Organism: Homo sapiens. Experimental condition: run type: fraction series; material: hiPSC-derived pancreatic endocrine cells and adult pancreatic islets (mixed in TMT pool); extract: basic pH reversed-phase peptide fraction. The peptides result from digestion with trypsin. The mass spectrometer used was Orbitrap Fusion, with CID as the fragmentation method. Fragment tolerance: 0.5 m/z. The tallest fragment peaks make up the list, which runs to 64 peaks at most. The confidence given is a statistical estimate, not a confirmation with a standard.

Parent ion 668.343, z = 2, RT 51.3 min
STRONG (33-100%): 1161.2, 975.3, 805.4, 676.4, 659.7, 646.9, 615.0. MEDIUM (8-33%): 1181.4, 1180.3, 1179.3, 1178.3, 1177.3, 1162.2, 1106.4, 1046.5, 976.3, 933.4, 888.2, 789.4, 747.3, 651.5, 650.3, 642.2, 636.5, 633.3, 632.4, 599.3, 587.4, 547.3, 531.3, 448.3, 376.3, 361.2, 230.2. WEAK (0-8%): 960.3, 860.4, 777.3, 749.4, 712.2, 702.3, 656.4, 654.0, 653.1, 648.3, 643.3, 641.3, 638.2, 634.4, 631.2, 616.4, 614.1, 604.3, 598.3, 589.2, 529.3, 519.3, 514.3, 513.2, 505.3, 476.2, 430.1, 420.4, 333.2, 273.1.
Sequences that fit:
- [TMT6plex]-MSVEEQIDR (very high, 99%)
PTMs: a TMT 6/10/11-plex tag on the N-terminus
Molecular formula: C52[13C]4H95N14[15N]O20S
Calculated mass: 1334.6703 Da
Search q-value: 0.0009
Protein: Pleckstrin homology domain-containing family A member 6 (PLEKHA6, Q9Y2H5)
Location: 819-827
Organism: Homo sapiens
Residues whose order the peaks leave open: D8-R9
Fragment assignments: 531.3 [y4], 789.4 [y6], 888.2 [y7], 975.3 [y8], 361.2 [b1], 448.3 [b2], 547.3 [b3], 676.4 [b4], 805.4 [b5], 933.4 [b6], 1046.5 [b7], 273.1 [y2-NH3], 513.2 [y4-H2O], 529.3 [b3-H2O], 333.2 [a1], 420.4 [a2], 519.3 [a3], 648.3 [a4], 777.3 [a5], 659.7 [precursor-H2O 2+], 976.3 [y8 M+1]